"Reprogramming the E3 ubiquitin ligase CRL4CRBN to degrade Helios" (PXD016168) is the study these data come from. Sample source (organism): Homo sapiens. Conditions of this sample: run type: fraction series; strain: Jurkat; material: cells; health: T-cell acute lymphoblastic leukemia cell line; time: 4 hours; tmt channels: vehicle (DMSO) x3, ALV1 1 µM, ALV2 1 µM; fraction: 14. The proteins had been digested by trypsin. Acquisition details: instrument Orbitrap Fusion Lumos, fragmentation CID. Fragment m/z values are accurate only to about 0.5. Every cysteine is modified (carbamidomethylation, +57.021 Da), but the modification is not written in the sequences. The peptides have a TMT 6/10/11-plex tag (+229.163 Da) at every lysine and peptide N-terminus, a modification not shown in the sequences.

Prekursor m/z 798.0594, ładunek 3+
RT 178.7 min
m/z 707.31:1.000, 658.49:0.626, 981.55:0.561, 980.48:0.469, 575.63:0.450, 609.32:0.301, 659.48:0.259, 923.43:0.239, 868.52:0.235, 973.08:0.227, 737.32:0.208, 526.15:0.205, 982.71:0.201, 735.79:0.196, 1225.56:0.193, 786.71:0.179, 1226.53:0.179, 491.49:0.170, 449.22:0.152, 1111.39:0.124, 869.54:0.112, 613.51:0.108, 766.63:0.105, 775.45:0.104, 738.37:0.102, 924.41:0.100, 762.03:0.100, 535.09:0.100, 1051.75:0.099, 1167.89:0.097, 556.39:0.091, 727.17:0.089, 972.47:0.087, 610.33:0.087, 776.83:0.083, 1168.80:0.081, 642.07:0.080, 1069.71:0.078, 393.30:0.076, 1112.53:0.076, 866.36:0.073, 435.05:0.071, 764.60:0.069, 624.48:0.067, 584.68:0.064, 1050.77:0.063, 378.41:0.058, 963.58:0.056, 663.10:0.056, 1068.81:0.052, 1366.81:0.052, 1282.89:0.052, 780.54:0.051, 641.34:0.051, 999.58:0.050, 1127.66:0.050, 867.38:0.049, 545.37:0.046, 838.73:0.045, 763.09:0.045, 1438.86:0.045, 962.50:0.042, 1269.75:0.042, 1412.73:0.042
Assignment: TDVIPLLSVNMGGEQCGGCR
Confidence in the match: very high
Elemental formula: C95[13C]4H167N28[15N]O33S3; Calculated monoisotopic mass: 2391.1548 Da; Precursor error: +0.7 ppm; Backbone bonds with an ion: 12 of 19; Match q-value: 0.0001; Species: Homo sapiens; Precursor neutral mass: 2391.156 Da
Peaks accounted for: y4 = 449.22, b7++ = 491.49, b8++ = 535.09, b3 = 545.37, y10++ = 556.39, y5 = 609.32, y5 M+1 = 610.33, y11++ = 613.51, b4 = 658.49, b4 M+1 = 659.48, y12++ = 663.10, b11++ = 707.31, b12++ = 735.79, y6 = 737.32, y6 M+1 = 738.37, y7 = 866.36, y7 M+1 = 867.38, y8 = 923.43, y9-H2O = 962.50, b16++ = 972.47, y9 = 980.48, b7 = 981.55, b7 M+1 = 982.71, b8-H2O = 1050.77, b8 = 1068.81, y10 = 1111.39, y10 M+1 = 1112.53, b9 = 1167.89, b9 M+1 = 1168.80, y11 = 1225.56, y11 M+1 = 1226.53, b11 = 1412.73